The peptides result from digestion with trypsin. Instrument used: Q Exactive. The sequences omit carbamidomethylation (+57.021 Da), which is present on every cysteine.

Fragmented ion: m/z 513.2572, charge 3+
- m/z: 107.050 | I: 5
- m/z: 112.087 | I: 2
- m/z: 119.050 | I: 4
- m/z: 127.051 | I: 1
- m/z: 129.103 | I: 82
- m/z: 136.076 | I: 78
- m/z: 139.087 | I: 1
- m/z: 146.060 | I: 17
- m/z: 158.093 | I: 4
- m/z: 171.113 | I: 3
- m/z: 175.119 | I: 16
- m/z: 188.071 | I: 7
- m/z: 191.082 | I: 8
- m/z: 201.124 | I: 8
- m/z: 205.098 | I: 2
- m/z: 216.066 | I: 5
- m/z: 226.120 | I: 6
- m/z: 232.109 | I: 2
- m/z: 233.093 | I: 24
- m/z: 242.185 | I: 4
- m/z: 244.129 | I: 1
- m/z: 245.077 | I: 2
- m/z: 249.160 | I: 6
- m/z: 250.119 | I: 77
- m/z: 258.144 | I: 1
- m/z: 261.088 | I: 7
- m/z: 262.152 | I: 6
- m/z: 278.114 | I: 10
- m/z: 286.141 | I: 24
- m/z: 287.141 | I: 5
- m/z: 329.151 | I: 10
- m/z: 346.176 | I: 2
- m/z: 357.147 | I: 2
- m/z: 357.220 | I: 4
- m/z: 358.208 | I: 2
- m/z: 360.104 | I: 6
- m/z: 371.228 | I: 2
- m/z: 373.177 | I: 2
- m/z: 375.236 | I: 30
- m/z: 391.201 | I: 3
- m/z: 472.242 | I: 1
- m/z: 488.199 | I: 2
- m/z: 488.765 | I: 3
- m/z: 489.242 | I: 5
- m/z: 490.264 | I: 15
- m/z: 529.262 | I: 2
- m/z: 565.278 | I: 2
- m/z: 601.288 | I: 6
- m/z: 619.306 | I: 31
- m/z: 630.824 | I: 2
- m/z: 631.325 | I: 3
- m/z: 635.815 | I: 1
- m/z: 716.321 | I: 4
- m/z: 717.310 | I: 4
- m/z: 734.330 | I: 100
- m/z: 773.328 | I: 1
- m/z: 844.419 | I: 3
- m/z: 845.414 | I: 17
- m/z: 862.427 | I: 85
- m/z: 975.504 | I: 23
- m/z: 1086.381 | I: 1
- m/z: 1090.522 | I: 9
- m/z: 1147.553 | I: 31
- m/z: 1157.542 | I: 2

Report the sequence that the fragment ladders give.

Precursor m/z = 513.2572, charge = 3+, neutral mass = 1536.750 Da.

y ladder, read from the C-terminal end, beginning with water plus a proton (19.018):
y1 175.119: +156.101 = R
y2 262.152: +87.033 = S
y3 375.236: +113.084 = L/I
y4 490.264: +115.028 = D
y5 619.306: +129.042 = E
y6 734.330: +115.024 = D
y7 862.427: +128.097 = K
y8 975.504: +113.077 = L/I
y9 1090.522: +115.018 = D
y10 1147.553: +57.031 = G
Interval from the last y ion to the full peptide (MH+): 390.20 = a gap, not read here

b series | from N-terminus | start H+ (1.007):
b2 278.114: +277.107 = perhaps N + Y (order unknown)
b3 391.201: +113.087 = L/I

Together the steps give [277.107 Da]LGDLKDEDLSR, with each open stretch written as its mass. Read L as L or I.

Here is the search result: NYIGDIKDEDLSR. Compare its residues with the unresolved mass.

NY accounts for the 277.107 gap (calc. 277.106).
Calculated mass 1536.742 Da; observed 1536.750 Da.

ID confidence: near certain, 99%
Matched peaks: [(734.330, "y6"), (862.427, "y7"), (136.076, "Y immonium"), (250.119, "a2"), (1147.553, "y10"), (619.306, "y5"), (375.236, "y3"), (286.141, "internal-IGD"), (975.504, "y8"), (845.414, "y7-NH3"), (175.119, "y1"), (490.264, "y4"), (278.114, "b2"), (1090.522, "y9"), (201.124, "internal-LS"), (261.088, "b2-NH3"), (262.152, "y2"), (601.288, "y5-H2O"), (360.104, "internal-DED"), (716.321, "y6-H2O"), (242.185, "internal-IK"), (717.310, "y6-NH3"), (158.093, "y1-NH3"), (357.220, "y3-H2O"), (171.113, "internal-IG"), (391.201, "b3"), (844.419, "y7-H2O"), (245.077, "internal-DE"), (630.824, "y11 2+"), (358.208, "y3-NH3"), (488.199, "internal-KDED"), (565.278, "y10-H2O 2+"), (112.087, "R-NH3 immonium"), (244.129, "internal-KD"), (472.242, "internal-DIKD")]